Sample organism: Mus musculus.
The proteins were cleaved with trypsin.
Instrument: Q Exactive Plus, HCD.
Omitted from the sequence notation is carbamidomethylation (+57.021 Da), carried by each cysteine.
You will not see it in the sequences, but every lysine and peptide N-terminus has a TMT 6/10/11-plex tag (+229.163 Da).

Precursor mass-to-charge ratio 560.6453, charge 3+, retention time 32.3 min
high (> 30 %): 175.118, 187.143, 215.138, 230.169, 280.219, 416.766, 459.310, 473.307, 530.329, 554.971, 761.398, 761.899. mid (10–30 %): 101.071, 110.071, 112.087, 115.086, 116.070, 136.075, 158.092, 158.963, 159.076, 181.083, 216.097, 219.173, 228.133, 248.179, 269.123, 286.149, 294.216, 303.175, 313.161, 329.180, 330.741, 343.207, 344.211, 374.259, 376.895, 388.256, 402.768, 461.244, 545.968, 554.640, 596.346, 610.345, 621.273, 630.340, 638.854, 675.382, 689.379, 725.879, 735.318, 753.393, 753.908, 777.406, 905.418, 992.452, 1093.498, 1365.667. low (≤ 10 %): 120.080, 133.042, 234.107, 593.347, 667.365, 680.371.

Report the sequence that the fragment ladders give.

The precursor m/z of 560.6453 at charge 3+ translates to a neutral mass of 1678.914 Da.

y ladder, starting at 19.018 for water plus a proton, read from the C-terminus:
y1 175.118: +156.100 = R
y2 303.175: +128.057 = Q
y4 461.244: +158.069 = a gap that could be A + S, or G + T
y5 621.273: +160.029 = C(+57.02)
y6 735.318: +114.045 = N
y8 905.418: +170.100 = a gap that could be A + V, or G + L/I
y9 992.452: +87.034 = S
y10 1093.498: +101.046 = T
Whole peptide (MH+) minus the last y ion: 586.42 = K(+229.16) with the terminal +229.16

The steps fix KTS<170.100>NC<158.069>QR, where a mass stands for residues that they leave open.

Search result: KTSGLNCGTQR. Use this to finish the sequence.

- GL: calculated 170.106, observed 170.100
- GT: calculated 158.069, observed 158.069
Its calculated mass is 1678.919 Da, and the precursor gives 1678.914.

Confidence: firm, 99%
What each peak is: imm(Q) at 101.071, imm(R-NH3) at 112.087, imm(C(cam)) at 133.042, y1-NH3 at 158.092, y1 at 175.118, whole tag at 230.169, y2-NH3 at 286.149, b1^2 at 294.216, y2 at 303.175, b3^2 at 388.256, b4^2 at 416.766, y4 at 461.244, b5^2 at 473.307, b6^2 at 530.329, prec-H2O^3 at 554.640, prec-NH3^3 at 554.971, b7^2 at 610.345, y5 at 621.273, b8-NH3^2 at 630.340, b8^2 at 638.854, b9-H2O^2 at 680.371, b9^2 at 689.379, y6 at 735.318, y8 at 905.418, y9 at 992.452, y10 at 1093.498